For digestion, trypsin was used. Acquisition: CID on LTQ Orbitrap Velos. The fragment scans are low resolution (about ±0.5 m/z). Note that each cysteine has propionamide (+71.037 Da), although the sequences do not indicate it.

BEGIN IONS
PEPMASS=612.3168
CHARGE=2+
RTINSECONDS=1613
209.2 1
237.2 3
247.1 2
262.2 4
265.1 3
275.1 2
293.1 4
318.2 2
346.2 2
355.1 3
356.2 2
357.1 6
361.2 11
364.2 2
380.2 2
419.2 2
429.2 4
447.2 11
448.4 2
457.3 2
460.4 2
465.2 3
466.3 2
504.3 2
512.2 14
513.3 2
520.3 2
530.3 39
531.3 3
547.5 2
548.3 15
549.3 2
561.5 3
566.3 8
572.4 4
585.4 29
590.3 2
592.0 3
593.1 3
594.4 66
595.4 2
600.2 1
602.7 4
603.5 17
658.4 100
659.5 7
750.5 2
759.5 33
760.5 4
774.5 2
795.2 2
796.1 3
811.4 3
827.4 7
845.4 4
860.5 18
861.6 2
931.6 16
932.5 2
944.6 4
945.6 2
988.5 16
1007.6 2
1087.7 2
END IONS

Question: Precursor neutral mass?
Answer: 1222.619 Da = 2 × (m/z − 1.00728).

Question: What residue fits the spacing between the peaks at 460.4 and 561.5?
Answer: Subtraction gives 101.1, which matches the residue mass of threonine (T) (101.0).

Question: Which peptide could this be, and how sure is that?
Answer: EYATTPTVVSR
ID confidence: confident, 99%

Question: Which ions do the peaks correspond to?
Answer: y2 = 262.2 | y3 = 361.2 | y4 = 460.4 | y5 = 561.5 | y6 = 658.4 | y7 = 759.5 | y8 = 860.5 | y9 = 931.6 | b2 = 293.1 | b3 = 364.2 | b4 = 465.2 | b5 = 566.3 | b2-H2O = 275.1 | b3-H2O = 346.2 | b4-H2O = 447.2 | b5-H2O = 548.3 | b8-H2O = 845.4 | b9-H2O = 944.6 | a2 = 265.1 | prec-H2O 2+ = 603.5 | b4-H2O isotope = 448.4 | b5-H2O isotope = 549.3 | y6 isotope = 659.5 | y7 isotope = 760.5 | y8 isotope = 861.6 | y9 isotope = 932.5 | b9-H2O isotope = 945.6

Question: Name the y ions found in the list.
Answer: y2, y3, y4, y5, y6, y7, y8 and y9.

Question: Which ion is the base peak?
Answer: The peak at m/z 658.4 is y6: the last 6 residues (PTVVSR), charge 1+.

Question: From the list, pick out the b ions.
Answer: b2, b3, b4 and b5.

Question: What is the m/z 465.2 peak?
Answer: For m/z 465.2, the assignment is b4: the first 4 residues (EYAT), charge 1+.